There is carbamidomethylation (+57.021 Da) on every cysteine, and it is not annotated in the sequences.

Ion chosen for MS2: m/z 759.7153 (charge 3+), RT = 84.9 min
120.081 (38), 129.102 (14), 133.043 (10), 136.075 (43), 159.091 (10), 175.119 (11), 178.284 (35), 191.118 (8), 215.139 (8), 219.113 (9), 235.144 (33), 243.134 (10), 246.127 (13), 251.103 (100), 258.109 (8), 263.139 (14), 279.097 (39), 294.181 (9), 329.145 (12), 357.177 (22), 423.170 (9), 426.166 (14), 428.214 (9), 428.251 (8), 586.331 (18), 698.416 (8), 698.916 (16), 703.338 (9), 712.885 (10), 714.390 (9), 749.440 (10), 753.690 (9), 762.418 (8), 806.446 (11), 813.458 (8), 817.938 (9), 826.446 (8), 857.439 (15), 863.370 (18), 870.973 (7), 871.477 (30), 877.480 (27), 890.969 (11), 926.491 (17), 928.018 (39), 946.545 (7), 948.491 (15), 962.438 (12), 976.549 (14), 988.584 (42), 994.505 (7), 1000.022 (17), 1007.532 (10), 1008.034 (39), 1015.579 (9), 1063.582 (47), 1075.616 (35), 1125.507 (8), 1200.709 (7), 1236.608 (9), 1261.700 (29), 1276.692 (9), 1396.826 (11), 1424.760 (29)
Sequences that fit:
1) DYFAEQVYWSPLLNKEFK - 0.99
Backbone bonds with an ion: 10 of 17
From protein: 1-phosphatidylinositol 3-phosphate 5-kinase (PIKFYVE, Q9Y2I7)
Organism: Homo sapiens
Neutral mass: 2276.124 Da
Peak assignments:
120.081 38 immonium F
129.102 14 y(1)-H2O+
133.043 10 none
136.075 43 immonium Y
159.091 10 immonium W
175.119 11 none
178.284 35 none
191.118 8 int. FA-CO
215.139 8 none
219.113 9 int. FA
235.144 33 int. VY-CO
243.134 10 none
246.127 13 none
251.103 100 a(2)+
258.109 8 int. EQ
263.139 14 int. VY
279.097 39 b(2)+
294.181 9 y(2)+
329.145 12 int. AEQ
357.177 22 int. EQV
423.170 9 none
426.166 14 b(3)+
428.214 9 int. AEQV
428.251 8 none
586.331 18 none
698.416 8 none
698.916 16 none
703.338 9 none
712.885 10 y(11)++
714.390 9 none
749.440 10 none
753.690 9 none
762.418 8 y(12)++
806.446 11 none
813.458 8 none
817.938 9 y(13)-NH3++
826.446 8 y(13)++
857.439 15 none
863.370 18 none
870.973 7 none
871.477 30 none
877.480 27 none
890.969 11 y(14)++
926.491 17 y(15)++
928.018 39 none
946.545 7 none
948.491 15 none
962.438 12 none
976.549 14 none
988.584 42 y(8)+
994.505 7 none
1000.022 17 y(16)++
1007.532 10 none
1008.034 39 none
1015.579 9 none
1063.582 47 none
1075.616 35 y(9)+
1125.507 8 none
1200.709 7 none
1236.608 9 none
1261.700 29 y(10)+
1276.692 9 none
1396.826 11 none
1424.760 29 y(11)+

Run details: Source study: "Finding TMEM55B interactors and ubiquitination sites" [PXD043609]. Source organism: Homo sapiens. The study asks how the lysosomal protein TMEM55B coordinates cellular responses to oxidative stress. GFP-tagged TMEM55B (wild type or the PPXY-motif mutant P66A) was immunoprecipitated from U2OS cells treated with or without sodium arsenite, and the interactors and ubiquitination sites of TMEM55B were identified by mass spectrometry. Recorded for this sample: strain: U2OS; material: cells; genotype: overexpression of TMEM55B-GFP; extract: GFP immunoprecipitation, gel bands. The sample was digested using trypsin. Tandem mass spectra were obtained on Orbitrap Fusion Lumos by means of HCD fragmentation.